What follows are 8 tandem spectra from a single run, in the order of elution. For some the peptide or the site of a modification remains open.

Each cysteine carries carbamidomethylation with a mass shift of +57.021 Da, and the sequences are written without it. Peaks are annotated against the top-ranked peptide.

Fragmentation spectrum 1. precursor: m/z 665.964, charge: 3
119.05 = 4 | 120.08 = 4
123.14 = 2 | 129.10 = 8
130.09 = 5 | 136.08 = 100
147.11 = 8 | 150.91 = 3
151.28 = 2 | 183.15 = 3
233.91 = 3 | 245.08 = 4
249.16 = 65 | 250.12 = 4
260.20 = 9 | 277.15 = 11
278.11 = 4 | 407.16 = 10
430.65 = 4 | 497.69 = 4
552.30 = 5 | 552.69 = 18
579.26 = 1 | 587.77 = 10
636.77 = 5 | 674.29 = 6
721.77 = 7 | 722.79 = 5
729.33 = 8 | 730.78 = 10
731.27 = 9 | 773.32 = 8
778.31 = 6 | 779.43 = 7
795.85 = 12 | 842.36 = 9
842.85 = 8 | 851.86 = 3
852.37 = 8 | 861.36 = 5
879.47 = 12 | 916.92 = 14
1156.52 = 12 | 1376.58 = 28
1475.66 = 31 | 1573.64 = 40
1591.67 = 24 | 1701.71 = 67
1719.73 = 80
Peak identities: [(147.11, "y1"), (260.20, "y2"), (552.30, "y4"), (779.43, "y6"), (587.77, "y9^2+"), (1376.58, "y11"), (1475.66, "y12"), (795.85, "y13^2+"), (1719.73, "y14"), (916.92, "y15^2+"), (277.15, "b2"), (129.10, "y1-H2O"), (130.09, "y1-NH3"), (1156.52, "y9-H2O"), (579.26, "y9-NH3^2+"), (636.77, "y10-NH3^2+"), (729.33, "y12-H2O^2+"), (1573.64, "y13-NH3"), (1701.71, "y14-H2O"), (851.86, "y14-NH3^2+"), (249.16, "a2"), (245.08, "ED internal"), (250.12, "NY-CO internal"), (278.11, "NY internal"), (407.16, "NYE internal"), (136.08, "immonium Y")]
Candidate: YLEDVSDEDIINYEIK with a calcium ion in place of two protons (+37.947 Da) (unlocalised)
Confidence: strong
Not ruled out: none found

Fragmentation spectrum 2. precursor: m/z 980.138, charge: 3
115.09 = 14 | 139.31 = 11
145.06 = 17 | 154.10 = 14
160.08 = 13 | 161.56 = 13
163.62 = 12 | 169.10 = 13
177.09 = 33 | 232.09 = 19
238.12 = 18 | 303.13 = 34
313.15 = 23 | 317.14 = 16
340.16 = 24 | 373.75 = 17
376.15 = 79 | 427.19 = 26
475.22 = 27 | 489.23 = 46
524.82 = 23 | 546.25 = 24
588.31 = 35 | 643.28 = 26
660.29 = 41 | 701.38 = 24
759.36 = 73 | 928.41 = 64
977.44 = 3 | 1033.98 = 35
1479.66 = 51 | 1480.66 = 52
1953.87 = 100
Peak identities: [(177.09, "y2"), (489.23, "y6"), (546.25, "y7"), (660.29, "y9"), (759.36, "y10"), (1479.66, "b14"), (1953.87, "b18"), (977.44, "b18^2+"), (1033.98, "b19^2+"), (303.13, "y4-H2O"), (145.06, "GS internal"), (169.10, "PA internal"), (232.09, "SGS internal"), (313.15, "GPAS internal"), (317.14, "GSTA internal"), (376.15, "PYD internal"), (588.31, "PYDVL internal"), (701.38, "PYDVLI internal"), (1480.66, "b14 M+1")]
Candidate: LGSTADASEFENKEPYDVLIVGGGPASGSA
Confidence: strong
Not ruled out: none found
Mods: none; Formula: C127H196N32O48; Monoisotopic mass: 2937.3880 Da

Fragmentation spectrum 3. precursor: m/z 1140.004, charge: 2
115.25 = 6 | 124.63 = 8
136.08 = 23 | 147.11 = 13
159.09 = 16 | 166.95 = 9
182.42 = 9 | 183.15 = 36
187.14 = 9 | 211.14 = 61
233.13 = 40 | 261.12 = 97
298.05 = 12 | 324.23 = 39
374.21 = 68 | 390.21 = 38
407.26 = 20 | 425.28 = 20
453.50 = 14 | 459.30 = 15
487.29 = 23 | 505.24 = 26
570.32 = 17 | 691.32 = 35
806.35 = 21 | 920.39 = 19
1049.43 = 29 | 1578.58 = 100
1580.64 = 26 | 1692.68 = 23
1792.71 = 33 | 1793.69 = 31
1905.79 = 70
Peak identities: [(147.11, "y1"), (390.21, "y3"), (505.24, "y4"), (691.32, "y5"), (806.35, "y6"), (920.39, "y7"), (1049.43, "y8"), (1578.58, "y13"), (1792.71, "y15"), (1905.79, "y16"), (261.12, "b2"), (374.21, "b3"), (487.29, "b4"), (570.32, "b5-H2O"), (233.13, "a2"), (459.30, "a4"), (183.15, "PI-CO internal"), (211.14, "PI internal"), (324.23, "PII internal"), (136.08, "immonium Y"), (159.09, "immonium W")]
Candidate: YPIITIEDGMD[Dehydrated]ENDWDGWK
Confidence: very weak
Not ruled out: YPIITIED[Dehydrated]GMDENDWDGWK, very weak; YPIITIE[Dehydrated]DGMDENDWDGWK, very weak

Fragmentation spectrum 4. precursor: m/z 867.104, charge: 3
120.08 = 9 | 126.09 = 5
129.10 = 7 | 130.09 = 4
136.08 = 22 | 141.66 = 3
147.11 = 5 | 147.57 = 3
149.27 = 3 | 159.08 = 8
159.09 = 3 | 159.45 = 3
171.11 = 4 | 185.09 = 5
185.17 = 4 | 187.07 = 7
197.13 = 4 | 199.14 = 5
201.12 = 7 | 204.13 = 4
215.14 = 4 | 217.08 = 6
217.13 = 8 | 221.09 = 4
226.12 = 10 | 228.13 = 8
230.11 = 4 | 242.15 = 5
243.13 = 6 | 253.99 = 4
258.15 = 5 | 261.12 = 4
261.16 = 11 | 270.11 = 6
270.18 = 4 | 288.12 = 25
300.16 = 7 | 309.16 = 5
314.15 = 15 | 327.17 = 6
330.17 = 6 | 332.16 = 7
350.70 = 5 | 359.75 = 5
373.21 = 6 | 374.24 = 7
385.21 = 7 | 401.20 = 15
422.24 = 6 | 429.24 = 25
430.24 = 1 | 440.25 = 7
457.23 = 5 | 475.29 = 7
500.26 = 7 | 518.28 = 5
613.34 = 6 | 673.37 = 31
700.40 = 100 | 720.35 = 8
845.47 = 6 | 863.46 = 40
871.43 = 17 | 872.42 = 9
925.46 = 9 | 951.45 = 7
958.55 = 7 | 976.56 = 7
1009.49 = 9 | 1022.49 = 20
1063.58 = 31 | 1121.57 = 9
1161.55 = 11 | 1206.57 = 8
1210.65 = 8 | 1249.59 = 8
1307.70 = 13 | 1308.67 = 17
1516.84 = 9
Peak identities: [(147.11, "y1"), (261.16, "y2"), (374.24, "y3"), (475.29, "y4"), (700.40, "y6"), (350.70, "y6^2+"), (863.46, "y7"), (1063.58, "y9"), (1210.65, "y10"), (1307.70, "y11"), (159.08, "b2"), (288.12, "b3"), (401.20, "b4"), (720.35, "b7"), (129.10, "y1-H2O"), (130.09, "y1-NH3"), (270.11, "b3-H2O"), (373.21, "a4"), (187.07, "GE internal"), (197.13, "TI-H2O internal"), (201.12, "SL internal"), (215.14, "TI internal"), (217.08, "DT internal"), (221.09, "GY internal"), (226.12, "PQ internal"), (228.13, "IN internal"), (230.11, "QT internal"), (243.13, "EI internal"), (261.12, "YP internal"), (270.18, "IVG internal"), (300.16, "GEI internal"), (309.16, "PQT-H2O internal"), (314.15, "PFS-H2O internal"), (327.17, "PQT internal"), (330.17, "LDT internal"), (332.16, "PFS internal"), (120.08, "immonium F"), (136.08, "immonium Y")]
Candidate: TGEIVGYLDTENPFSLYPQTINK
Confidence: very strong
Not ruled out: none found
Mods: none; Formula: C118H179N27O39; Monoisotopic mass: 2598.2853 Da

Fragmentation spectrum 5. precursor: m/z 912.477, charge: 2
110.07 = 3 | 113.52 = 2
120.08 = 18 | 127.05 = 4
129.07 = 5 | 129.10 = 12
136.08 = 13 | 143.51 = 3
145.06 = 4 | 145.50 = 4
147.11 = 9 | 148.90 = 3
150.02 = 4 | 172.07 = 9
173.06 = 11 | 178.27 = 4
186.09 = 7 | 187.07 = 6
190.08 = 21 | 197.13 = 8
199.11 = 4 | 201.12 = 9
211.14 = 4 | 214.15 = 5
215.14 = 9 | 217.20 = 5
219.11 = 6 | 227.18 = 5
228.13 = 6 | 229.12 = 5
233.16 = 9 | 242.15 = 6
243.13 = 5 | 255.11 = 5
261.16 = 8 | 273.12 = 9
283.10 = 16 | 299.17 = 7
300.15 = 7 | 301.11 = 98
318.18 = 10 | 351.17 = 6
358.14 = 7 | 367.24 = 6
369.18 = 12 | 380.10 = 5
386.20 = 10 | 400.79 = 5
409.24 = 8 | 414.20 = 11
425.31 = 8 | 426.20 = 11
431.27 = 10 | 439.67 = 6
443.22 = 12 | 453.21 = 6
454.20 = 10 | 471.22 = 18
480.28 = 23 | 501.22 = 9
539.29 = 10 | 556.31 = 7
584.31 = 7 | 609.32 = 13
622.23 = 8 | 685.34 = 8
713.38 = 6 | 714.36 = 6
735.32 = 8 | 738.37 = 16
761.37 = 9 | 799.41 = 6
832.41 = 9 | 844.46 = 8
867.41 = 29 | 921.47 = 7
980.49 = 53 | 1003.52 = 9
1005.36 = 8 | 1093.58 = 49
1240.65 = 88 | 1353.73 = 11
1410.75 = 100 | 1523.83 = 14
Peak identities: [(147.11, "y1"), (409.24, "y3"), (480.28, "y4"), (609.32, "y5"), (738.37, "y6"), (867.41, "y7"), (980.49, "y8"), (1093.58, "y9"), (1240.65, "y10"), (1353.73, "y11"), (1410.75, "y12"), (1523.83, "y13"), (173.06, "b2"), (301.11, "b3"), (414.20, "b4"), (471.22, "b5"), (584.31, "b6"), (844.46, "b8"), (129.10, "y1-H2O"), (283.10, "b3-H2O"), (453.21, "b5-H2O"), (454.20, "b5-NH3"), (145.06, "a2"), (273.12, "a3"), (386.20, "a4"), (443.22, "a5"), (556.31, "a6"), (186.09, "GQ internal"), (214.15, "QI-CO internal"), (215.14, "IE-CO internal"), (227.18, "II internal"), (233.16, "IF-CO internal"), (242.15, "QI internal"), (243.13, "IE internal"), (261.16, "IF internal"), (299.17, "GQI internal"), (318.18, "GIF internal"), (431.27, "IGIF internal"), (501.22, "IEEE internal"), (120.08, "immonium F"), (136.08, "immonium Y")]
Candidate: N[Deamidated]GQIGIFIIEEEAYVK
Confidence: strong
Not ruled out: none found
Mods: deamidation on N1; Formula: C84H130N18O27; Monoisotopic mass: 1822.9353 Da

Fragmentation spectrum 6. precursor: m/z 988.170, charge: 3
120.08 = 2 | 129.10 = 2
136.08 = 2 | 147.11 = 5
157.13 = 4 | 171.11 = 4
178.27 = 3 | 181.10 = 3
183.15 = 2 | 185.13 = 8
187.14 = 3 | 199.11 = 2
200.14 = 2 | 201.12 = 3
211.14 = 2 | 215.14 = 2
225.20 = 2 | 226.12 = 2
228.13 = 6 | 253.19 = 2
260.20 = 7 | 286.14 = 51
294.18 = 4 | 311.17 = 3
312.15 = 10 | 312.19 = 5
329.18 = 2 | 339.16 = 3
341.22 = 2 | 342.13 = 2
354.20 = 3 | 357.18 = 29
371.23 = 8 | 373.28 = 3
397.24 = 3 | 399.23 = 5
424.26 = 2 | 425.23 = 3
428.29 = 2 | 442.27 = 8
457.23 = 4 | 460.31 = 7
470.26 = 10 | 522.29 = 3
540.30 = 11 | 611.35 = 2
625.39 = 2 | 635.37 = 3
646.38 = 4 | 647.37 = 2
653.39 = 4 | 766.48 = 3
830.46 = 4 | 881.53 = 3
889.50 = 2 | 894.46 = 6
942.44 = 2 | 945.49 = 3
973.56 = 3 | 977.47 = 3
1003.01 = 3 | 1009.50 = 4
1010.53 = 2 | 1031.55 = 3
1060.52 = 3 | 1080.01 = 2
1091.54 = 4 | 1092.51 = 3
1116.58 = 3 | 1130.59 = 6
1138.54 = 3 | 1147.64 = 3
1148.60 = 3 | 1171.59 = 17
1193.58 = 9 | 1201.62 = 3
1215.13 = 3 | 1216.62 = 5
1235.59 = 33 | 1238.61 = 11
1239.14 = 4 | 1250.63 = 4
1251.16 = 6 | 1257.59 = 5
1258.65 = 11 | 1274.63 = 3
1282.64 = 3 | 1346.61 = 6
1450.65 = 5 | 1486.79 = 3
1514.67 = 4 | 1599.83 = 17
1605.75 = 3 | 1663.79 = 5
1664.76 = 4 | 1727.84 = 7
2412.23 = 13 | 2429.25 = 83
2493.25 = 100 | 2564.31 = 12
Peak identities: [(147.11, "y1"), (260.20, "y2"), (373.28, "y3"), (187.14, "y3^2+"), (460.31, "y4"), (646.38, "y6"), (894.46, "y8"), (1009.50, "y9"), (1138.54, "y10"), (1235.59, "y11"), (1514.67, "y13"), (977.47, "y17^2+"), (1091.54, "y19^2+"), (2493.25, "y22"), (2564.31, "y23"), (1282.64, "y23^2+"), (171.11, "b2"), (286.14, "b3"), (399.23, "b4"), (470.26, "b5"), (129.10, "y1-H2O"), (830.46, "y8-CH4SO"), (945.49, "y9-CH4SO"), (1171.59, "y11-CH4SO"), (1346.61, "y12-NH3"), (1663.79, "y15-CH4SO"), (2429.25, "y22-CH4SO"), (1238.61, "y22-NH3^2+"), (371.23, "a4"), (442.27, "a5"), (157.13, "LA-CO internal"), (181.10, "PT-H2O internal"), (185.13, "LA internal"), (199.11, "PT internal"), (200.14, "LN-CO internal"), (201.12, "SL internal"), (215.14, "TL internal"), (226.12, "QP internal"), (228.13, "LN internal"), (294.18, "PTL-H2O internal"), (312.19, "PTL internal"), (341.22, "LLN internal"), (342.13, "PED internal"), (357.18, "GDLA internal"), (540.30, "PTLLD internal"), (653.39, "PTLLDL internal")]
Candidate: LGDLAPTLLDLLNVEQPEDM[Oxidation]TGESLIK with a sodium ion in place of a proton (+21.982 Da) (unlocalised)
Confidence: strong
Not ruled out: none found

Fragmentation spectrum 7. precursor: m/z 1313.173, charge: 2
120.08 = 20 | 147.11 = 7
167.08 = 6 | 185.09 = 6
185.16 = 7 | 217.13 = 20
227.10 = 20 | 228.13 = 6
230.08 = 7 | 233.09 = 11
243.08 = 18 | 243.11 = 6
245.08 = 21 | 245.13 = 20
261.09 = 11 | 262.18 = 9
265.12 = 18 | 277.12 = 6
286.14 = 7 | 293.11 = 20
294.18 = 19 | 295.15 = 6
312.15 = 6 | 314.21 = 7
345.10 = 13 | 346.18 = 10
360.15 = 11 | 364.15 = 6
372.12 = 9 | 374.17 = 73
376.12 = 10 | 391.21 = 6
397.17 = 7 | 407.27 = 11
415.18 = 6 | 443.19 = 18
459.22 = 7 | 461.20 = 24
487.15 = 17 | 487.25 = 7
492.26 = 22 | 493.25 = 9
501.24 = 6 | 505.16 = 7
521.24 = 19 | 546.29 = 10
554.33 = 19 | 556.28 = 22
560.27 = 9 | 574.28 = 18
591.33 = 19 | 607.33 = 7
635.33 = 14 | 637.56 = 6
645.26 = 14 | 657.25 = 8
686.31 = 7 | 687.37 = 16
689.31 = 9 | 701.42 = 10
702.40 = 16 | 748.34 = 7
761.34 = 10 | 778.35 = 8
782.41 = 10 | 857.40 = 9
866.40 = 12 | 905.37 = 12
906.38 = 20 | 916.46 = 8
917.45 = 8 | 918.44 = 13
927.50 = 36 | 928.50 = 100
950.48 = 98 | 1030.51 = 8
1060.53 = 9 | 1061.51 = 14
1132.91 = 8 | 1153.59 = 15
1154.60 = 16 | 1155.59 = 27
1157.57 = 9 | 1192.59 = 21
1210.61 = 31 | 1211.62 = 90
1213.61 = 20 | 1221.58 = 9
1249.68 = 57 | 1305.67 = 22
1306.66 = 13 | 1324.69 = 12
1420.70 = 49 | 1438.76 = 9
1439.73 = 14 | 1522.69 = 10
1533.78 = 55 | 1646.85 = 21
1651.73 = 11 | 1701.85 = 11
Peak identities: [(147.11, "y1"), (492.26, "y4"), (591.33, "y5"), (950.48, "y8"), (1192.59, "y10"), (1305.67, "y11"), (1420.70, "y12"), (1533.78, "y13"), (1646.85, "y14"), (293.11, "b2"), (866.40, "b7"), (1060.53, "y9-H2O"), (1061.51, "y9-NH3"), (761.34, "b6-H2O"), (265.12, "a2"), (314.21, "SLI internal"), (360.15, "PFD internal"), (364.15, "FES internal"), (374.17, "PFE internal"), (459.22, "PFDV internal"), (461.20, "PFES internal"), (560.27, "PFDVT internal"), (574.28, "PFESL internal"), (687.37, "PFESLI internal"), (120.08, "immonium F")]
Candidate: EYLPFESLILDLNQPFDVTE[Methyl]TK
Confidence: moderate
Not ruled out: none found

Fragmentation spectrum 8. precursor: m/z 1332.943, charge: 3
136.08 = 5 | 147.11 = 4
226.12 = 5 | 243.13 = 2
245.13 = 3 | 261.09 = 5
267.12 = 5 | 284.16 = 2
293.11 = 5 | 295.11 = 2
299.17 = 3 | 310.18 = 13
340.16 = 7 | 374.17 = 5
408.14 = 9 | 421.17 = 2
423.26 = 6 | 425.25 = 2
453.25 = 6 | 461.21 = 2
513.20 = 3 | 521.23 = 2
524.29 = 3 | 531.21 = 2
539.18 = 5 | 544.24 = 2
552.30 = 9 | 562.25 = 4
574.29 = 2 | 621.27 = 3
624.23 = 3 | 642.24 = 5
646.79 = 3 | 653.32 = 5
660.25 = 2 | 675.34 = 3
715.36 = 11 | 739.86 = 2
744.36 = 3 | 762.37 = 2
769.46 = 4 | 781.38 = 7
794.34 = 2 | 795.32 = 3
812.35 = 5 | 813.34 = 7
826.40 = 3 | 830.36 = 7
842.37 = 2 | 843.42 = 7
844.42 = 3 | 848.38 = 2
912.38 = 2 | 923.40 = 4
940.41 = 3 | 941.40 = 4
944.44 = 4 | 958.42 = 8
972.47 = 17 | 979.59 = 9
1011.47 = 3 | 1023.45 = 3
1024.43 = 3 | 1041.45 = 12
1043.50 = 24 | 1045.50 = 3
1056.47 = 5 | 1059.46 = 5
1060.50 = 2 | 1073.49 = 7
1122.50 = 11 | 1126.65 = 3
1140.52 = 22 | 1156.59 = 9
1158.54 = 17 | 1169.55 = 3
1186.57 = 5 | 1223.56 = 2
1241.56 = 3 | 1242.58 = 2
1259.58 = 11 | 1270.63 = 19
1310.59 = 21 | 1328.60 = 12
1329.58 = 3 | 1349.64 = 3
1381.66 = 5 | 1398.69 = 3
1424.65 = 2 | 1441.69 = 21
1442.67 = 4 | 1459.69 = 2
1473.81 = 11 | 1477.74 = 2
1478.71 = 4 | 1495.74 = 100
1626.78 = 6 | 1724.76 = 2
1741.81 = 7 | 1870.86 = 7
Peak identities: [(147.11, "y1"), (310.18, "y2"), (423.26, "y3"), (552.30, "y4"), (715.36, "y5"), (843.42, "y6"), (972.47, "y7"), (1043.50, "y8"), (1156.59, "y9"), (1270.63, "y10"), (1398.69, "y11"), (1495.74, "y12"), (1626.78, "y13"), (1741.81, "y14"), (1870.86, "y15"), (531.21, "b5"), (660.25, "b6"), (830.36, "b7"), (958.42, "b8"), (1059.46, "b9"), (1158.54, "b10"), (1259.58, "b11"), (1459.69, "b13"), (826.40, "y6-NH3"), (1381.66, "y11-NH3"), (1477.74, "y12-H2O"), (1478.71, "y12-NH3"), (739.86, "y12-NH3^2+"), (513.20, "b5-H2O"), (642.24, "b6-H2O"), (812.35, "b7-H2O"), (940.41, "b8-H2O"), (1041.45, "b9-H2O"), (521.23, "b9-H2O^2+"), (1140.52, "b10-H2O"), (1241.56, "b11-H2O"), (1328.60, "b12-H2O"), (1329.58, "b12-NH3"), (1441.69, "b13-H2O"), (1442.67, "b13-NH3"), (226.12, "PQ internal"), (243.13, "EI internal"), (245.13, "LM internal"), (261.09, "ME internal"), (267.12, "MY-CO internal"), (293.11, "YE internal"), (295.11, "MY internal"), (299.17, "K[Acetyl]Q internal"), (340.16, "PQN internal"), (374.17, "LME internal"), (408.14, "YED internal"), (421.17, "EQY internal"), (453.25, "PQNL internal"), (461.21, "SLME internal"), (524.29, "PQNLA internal"), (539.18, "MYED internal"), (653.32, "PQNLAE internal"), (136.08, "immonium Y")]
Candidate: EADNTEK[Acetyl]QTVTSLMEIMYEDMPQNLAEQYEIYK
Confidence: strong
Not ruled out: none found
Mods: acetylation on K7; Formula: C172H266N40O63S3; Monoisotopic mass: 3995.8003 Da

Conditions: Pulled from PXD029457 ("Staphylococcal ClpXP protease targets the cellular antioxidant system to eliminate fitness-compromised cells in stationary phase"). Source species: Staphylococcus aureus. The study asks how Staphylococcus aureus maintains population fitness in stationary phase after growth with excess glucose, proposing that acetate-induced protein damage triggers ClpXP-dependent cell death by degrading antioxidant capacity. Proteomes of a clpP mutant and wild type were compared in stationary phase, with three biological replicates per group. 100 µg protein reduced (DTT), alkylated (iodoacetamide), trypsin digested, C18 cleaned; 500 ng on 50 cm PepMap C18 nanoLC, 155 min gradient; Orbitrap Fusion Lumos DDA, HCD, MS1 120k, MS2 30k. Proteolytic enzyme: trypsin. For these measurements the instrument was Orbitrap Fusion Lumos.